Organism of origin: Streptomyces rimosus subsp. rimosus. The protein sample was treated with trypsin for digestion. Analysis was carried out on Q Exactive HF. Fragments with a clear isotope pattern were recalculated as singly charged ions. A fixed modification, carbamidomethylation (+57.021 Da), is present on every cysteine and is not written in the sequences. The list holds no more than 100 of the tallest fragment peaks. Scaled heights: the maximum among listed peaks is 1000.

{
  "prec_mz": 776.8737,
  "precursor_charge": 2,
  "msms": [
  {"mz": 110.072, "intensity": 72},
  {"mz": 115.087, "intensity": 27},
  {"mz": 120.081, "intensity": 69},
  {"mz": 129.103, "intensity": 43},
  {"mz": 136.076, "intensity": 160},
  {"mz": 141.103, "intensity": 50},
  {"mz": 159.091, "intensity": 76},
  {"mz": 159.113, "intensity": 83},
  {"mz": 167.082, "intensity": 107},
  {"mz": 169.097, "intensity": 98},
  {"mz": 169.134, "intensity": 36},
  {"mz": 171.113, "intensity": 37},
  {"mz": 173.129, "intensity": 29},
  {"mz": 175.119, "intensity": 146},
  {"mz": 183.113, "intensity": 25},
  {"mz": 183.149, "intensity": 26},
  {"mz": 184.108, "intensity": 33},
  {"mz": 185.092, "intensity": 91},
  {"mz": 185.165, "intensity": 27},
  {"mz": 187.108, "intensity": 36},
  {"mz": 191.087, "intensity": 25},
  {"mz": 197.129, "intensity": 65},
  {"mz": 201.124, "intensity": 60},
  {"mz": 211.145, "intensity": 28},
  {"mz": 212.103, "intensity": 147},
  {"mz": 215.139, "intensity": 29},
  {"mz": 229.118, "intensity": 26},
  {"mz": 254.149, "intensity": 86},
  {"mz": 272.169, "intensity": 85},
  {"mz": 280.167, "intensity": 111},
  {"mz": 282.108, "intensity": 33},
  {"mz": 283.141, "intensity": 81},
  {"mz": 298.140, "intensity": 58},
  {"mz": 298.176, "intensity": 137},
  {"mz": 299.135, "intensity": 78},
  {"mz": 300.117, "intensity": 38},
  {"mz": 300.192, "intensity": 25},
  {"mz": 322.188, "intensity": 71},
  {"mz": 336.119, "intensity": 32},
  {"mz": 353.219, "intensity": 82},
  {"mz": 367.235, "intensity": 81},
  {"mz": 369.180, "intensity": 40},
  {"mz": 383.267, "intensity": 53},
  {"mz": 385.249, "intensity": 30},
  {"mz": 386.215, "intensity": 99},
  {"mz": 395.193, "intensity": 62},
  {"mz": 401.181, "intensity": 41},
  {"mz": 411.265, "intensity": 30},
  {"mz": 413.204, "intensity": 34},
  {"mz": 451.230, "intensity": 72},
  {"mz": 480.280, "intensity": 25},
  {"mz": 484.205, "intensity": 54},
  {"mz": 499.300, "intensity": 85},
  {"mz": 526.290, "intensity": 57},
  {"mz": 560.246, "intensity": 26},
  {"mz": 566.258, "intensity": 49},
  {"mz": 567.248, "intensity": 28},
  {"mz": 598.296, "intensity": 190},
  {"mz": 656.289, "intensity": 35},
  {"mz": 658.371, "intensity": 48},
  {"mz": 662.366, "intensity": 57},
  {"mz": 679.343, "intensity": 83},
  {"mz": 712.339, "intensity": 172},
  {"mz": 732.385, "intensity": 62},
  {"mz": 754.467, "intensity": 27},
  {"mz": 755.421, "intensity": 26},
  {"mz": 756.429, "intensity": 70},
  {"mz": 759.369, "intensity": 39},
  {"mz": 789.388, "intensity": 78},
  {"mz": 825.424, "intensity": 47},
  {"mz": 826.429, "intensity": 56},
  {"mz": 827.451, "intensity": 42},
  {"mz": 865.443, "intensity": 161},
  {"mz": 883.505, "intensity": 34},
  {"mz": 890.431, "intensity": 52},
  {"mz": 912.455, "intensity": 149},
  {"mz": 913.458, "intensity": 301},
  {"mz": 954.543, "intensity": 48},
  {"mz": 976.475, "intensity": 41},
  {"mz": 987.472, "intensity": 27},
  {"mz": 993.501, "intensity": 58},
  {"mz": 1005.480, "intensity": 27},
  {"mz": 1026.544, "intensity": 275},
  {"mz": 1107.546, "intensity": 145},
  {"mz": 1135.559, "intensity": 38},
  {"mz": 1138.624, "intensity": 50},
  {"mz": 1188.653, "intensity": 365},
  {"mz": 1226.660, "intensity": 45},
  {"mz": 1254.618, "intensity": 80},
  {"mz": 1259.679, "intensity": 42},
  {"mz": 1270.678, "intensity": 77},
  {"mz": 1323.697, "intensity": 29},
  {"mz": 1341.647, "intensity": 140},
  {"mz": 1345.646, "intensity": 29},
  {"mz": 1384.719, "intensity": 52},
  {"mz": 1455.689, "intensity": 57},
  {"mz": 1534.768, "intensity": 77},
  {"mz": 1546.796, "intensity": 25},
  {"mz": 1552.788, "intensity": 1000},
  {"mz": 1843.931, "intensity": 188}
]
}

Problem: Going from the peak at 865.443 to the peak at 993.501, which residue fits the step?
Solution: With a residue mass of 128.059, glutamine (Q) matches the gap of 128.058.

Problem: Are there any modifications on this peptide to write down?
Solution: No, nothing to report.

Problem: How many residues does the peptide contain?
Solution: It has 13 residues.

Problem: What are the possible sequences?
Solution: PNSFNQSVIDEFR
ID confidence: high, 99%

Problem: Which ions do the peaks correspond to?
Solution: 120.081 (imm(F)) | 175.119 (y1) | 184.108 (a2) | 212.103 (b2) | 282.108 (b3-NH3) | 299.135 (b3) | 322.188 (y2) | 451.230 (y3) | 560.246 (b5) | 566.258 (y4) | 679.343 (y5) | 865.443 (y7) | 976.475 (y8-NH3) | 993.501 (y8) | 1107.546 (y9) | 1254.618 (y10) | 1341.647 (y11) | 1455.689 (y12)

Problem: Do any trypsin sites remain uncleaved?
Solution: None.